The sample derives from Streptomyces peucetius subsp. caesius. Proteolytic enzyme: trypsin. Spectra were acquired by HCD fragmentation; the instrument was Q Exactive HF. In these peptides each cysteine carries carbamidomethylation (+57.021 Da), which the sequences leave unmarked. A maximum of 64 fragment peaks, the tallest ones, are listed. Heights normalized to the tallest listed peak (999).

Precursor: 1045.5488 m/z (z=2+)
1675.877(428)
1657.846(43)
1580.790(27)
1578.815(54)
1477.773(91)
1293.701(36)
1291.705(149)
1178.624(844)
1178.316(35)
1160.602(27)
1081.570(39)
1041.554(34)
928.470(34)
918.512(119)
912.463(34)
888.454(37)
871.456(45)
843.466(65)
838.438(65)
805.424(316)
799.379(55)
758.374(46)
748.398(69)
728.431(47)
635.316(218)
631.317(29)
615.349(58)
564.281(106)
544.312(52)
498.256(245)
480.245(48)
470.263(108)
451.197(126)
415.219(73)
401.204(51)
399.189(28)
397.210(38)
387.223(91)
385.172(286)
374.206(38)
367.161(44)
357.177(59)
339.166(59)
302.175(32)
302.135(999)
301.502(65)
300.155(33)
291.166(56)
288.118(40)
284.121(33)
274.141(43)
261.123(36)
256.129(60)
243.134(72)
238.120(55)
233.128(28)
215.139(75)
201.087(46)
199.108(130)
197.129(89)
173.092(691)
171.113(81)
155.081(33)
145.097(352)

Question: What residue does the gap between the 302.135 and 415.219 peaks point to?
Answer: Gap of 113.084 observed, consistent with residue mass 113.084 for leucine or isoleucine (L/I).

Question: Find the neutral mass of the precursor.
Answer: The value is 2089.083 Da, the product of (m/z − 1.00728) and 2.

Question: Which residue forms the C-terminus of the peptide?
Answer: Residue: lysine (K).

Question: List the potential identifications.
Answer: TAEIPTGELPYIGIALCGSK (confidence 0.99)

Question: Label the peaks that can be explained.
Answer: 145.097 a(2)+, 155.081 b(2)-H2O+, 171.113 IG internal, 173.092 b(2)+, 199.108 PT internal, 201.087 AE internal, 215.139 EI-CO internal, 233.128 PY-CO internal, 238.120 PTG-H2O internal, 243.134 EI internal, 256.129 PTG internal, 261.123 PY internal, 274.141 a(3)+, 284.121 b(3)-H2O+, 288.118 TGE internal, 291.166 y(3)+, 300.155 GEL internal, 302.135 b(3)+, 374.206 LPY internal, 385.172 PTGE internal, 387.223 a(4)+, 397.210 b(4)-H2O+, 401.204 TGEL internal, 415.219 b(4)+, 451.197 y(4)+, 498.256 PTGEL internal, 544.312 PYIGI internal, 564.281 y(5)+, 615.349 PYIGIA internal, 635.316 y(6)+, 748.398 y(7)+, 799.379 b(8)+, 805.424 y(8)+, 838.438 y(16)++, 912.463 b(9)+, 918.512 y(9)+, 1081.570 y(10)+, 1160.602 y(11)-H2O+, 1178.624 y(11)+, 1291.705 y(12)+, 1477.773 y(14)+, 1578.815 y(15)+, 1657.846 y(16)-H2O+, 1675.877 y(16)+

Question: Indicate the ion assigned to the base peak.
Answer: Peak m/z 302.135 -> b(3)+: the first 3 residues (TAE), charge 1+.